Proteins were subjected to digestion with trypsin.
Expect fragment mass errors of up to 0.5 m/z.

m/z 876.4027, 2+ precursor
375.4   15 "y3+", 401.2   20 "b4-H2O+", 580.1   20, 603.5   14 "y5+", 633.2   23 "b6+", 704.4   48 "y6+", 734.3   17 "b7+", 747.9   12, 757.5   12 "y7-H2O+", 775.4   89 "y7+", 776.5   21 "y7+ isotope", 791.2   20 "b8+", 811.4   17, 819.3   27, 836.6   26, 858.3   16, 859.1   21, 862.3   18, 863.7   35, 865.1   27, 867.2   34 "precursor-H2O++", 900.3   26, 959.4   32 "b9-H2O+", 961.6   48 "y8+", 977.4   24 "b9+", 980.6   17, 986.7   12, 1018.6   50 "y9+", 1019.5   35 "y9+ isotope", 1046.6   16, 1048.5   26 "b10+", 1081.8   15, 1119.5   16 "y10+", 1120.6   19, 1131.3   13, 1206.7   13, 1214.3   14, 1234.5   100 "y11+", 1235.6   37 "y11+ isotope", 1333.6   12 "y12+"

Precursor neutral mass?
Result 1750.791 Da; calc: (m/z − 1.00728) × 2.

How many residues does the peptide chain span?
Its length is 16 residues.

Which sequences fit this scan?
DSESVDTGWATDLDLK - confident, 99%